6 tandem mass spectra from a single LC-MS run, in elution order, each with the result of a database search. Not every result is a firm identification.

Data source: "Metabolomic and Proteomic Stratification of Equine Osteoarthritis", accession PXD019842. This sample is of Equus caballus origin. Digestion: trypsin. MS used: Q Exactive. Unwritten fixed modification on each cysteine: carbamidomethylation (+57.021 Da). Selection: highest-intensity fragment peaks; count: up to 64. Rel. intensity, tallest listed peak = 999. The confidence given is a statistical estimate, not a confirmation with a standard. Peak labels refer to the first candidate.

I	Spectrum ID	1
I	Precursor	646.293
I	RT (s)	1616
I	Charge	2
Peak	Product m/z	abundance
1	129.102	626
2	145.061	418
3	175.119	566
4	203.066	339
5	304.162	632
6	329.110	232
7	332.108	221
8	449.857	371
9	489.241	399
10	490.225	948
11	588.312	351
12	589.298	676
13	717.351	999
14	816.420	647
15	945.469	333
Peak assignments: b2 = 145.06 | y1 = 175.12 | int SD = 203.07 | y2 = 304.16 | b4-H2O = 329.11 | int SDE = 332.11 | y4 = 489.24 | y5 = 588.31 | y6 = 717.35 | y7 = 816.42 | y8 = 945.47
What it could be:
#1 SGSDEVQ(+0.98)VGQER | low
#2 SGSDEVQVGQ(+0.98)ER | low
From protein: Complement C3 (C3, A0A9L0RG95) | Residues: 1644-1655

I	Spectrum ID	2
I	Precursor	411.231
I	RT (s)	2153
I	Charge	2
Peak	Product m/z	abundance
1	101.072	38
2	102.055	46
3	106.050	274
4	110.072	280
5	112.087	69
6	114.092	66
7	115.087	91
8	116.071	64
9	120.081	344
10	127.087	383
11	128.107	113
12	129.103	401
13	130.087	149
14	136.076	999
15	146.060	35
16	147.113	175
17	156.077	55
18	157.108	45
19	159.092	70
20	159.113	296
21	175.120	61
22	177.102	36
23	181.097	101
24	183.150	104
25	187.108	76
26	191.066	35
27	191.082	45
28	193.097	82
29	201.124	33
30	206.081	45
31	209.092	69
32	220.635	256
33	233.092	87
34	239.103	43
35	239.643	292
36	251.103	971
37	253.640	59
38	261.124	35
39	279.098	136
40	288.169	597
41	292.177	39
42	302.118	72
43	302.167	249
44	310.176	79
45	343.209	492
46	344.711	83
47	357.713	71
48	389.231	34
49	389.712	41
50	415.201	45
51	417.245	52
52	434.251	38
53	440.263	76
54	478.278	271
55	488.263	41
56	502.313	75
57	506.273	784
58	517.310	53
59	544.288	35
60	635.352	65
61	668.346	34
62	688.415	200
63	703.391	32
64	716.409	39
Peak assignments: y1 = 106.05 | imm R-NH3 = 112.09 | imm Y = 136.08 | a2 = 159.11 | b2 = 187.11 | y2-H2O = 201.12 | b4++ = 253.64 | b5++ = 302.17 | b3 = 343.21 | a4 = 478.28 | b4-H2O = 488.26 | b4 = 506.27 | y5 = 635.35 | a6 = 688.42 | b6 = 716.41
What it could be:
#1 SVRYPIS | high
Peptide ends: one end was not made by the enzyme

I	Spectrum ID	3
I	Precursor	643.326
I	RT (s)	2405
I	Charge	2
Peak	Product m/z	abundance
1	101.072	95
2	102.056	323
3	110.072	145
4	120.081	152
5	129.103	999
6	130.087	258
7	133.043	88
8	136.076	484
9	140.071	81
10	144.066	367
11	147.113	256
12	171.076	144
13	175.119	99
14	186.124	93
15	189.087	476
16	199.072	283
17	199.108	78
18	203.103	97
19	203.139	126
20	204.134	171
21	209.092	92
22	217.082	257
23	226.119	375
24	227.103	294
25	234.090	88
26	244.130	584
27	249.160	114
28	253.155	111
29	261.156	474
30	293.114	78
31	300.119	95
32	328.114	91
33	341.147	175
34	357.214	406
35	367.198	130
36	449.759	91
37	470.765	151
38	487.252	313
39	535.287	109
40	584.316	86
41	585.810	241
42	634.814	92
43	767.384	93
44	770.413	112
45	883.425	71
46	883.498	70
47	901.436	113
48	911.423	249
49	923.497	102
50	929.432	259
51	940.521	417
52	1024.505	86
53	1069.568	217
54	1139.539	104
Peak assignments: imm Q = 101.07 | imm E = 102.06 | y1-H2O = 129.10 | y1-NH3 = 130.09 | y1 = 147.11 | a2 = 189.09 | b2-H2O = 199.07 | b2 = 217.08 | y2-H2O = 226.12 | y2-NH3 = 227.10 | y2 = 244.13 | b3-H2O = 328.11 | y3 = 357.21 | y8++ = 470.77 | y9++ = 535.29 | y10++ = 585.81 | precursor-NH3++ = 634.81 | y6 = 770.41 | y7 = 883.50 | a8 = 901.44 | b8-H2O = 911.42 | y8-NH3 = 923.50 | b8 = 929.43 | y8 = 940.52 | b9-H2O = 1024.51 | y9 = 1069.57 | b10 = 1139.54
What it could be:
#1 DTEGLRQELN(-17.03)K | moderate

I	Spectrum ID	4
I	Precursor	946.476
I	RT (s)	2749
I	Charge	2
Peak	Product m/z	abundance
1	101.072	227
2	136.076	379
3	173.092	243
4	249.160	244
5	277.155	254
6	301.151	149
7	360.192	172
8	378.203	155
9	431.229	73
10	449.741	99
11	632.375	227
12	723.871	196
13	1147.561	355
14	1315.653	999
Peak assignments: imm Q = 101.07 | imm Y = 136.08 | int TA = 173.09 | a2 = 249.16 | b2 = 277.16 | int TAQ = 301.15 | b3-H2O = 360.19 | b3 = 378.20 | b4-H2O = 431.23 | y6 = 632.38 | y11 = 1147.56 | y13 = 1315.65
What it could be:
#1 YLTAQPAPSSEDLSVASR | high
From protein: Pregnancy zone protein (LOC100061763, F6REX3) | Residues: 1221-1238 | Peptide ends: one end was not made by the enzyme

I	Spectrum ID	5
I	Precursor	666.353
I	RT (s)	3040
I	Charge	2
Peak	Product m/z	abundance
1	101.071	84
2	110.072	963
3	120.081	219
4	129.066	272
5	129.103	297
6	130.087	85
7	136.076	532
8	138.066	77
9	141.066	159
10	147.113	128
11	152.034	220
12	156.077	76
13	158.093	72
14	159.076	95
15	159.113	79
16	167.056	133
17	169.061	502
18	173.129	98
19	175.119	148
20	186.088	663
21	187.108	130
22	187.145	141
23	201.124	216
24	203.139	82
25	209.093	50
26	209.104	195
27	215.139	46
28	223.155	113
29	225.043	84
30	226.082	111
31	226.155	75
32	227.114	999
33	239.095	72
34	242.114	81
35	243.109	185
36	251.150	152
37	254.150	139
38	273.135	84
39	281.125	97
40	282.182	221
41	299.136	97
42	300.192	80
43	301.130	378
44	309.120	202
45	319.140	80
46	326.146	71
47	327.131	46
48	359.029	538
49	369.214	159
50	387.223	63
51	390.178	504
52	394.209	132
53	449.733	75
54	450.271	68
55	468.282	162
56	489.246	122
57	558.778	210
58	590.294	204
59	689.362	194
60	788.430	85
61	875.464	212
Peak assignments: imm Q = 101.07 | imm H = 110.07 | imm Y = 136.08 | int GT-H2O = 141.07 | a2 = 158.09 | int GT = 159.08 | int SV-CO = 159.11 | b2-NH3 = 169.06 | int LS-CO = 173.13 | b2 = 186.09 | int SV = 187.11 | int TL-CO = 187.15 | int LS = 201.12 | y2-H2O = 209.10 | int TL = 215.14 | b3-NH3 = 226.08 | y2 = 227.11 | b3 = 243.11 | int YH-CO = 273.14 | int LSV-H2O = 282.18 | int LSV = 300.19 | int YH = 301.13 | b4-H2O = 326.15 | b4-NH3 = 327.13 | int SVVT = 387.22 | y3 = 390.18 | y4 = 489.25 | y5 = 590.29 | y6 = 689.36 | y7 = 788.43 | y8 = 875.46
What it could be:
#1 GQGTLSVVTVYHA | very high
Peptide ends: one end was not made by the enzyme

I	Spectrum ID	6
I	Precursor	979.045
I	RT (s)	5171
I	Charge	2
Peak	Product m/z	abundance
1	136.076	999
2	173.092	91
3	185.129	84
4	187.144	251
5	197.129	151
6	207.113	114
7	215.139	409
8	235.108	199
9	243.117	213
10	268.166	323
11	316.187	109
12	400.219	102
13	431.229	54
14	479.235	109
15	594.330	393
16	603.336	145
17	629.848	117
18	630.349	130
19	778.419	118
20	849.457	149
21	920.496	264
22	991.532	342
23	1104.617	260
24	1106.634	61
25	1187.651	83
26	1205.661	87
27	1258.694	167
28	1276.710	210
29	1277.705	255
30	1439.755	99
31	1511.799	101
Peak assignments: imm Y = 136.08 | int TA = 173.09 | int AI = 185.13 | int AY-CO = 207.11 | y2-H2O = 215.14 | int AY = 235.11 | y3-H2O = 316.19 | b5 = 400.22 | b14-H2O++ = 594.33 | b14++ = 603.34 | b15-H2O++ = 629.85 | b15-H2O++ M+1 = 630.35 | b9 = 778.42 | b10 = 849.46 | b11 = 920.50 | b12 = 991.53 | b13 = 1104.62 | b14-H2O = 1187.65 | b14 = 1205.66 | b15-H2O = 1258.69 | b15 = 1276.71 | b15 M+1 = 1277.71 | b16 = 1439.76
What it could be:
#1 ASAGLLGAHAAAITAYALTLT | high
From protein: C4a anaphylatoxin (LOC100059239, A0A9L0R7H5) | Residues: 1183-1203 | Peptide ends: one end was not made by the enzyme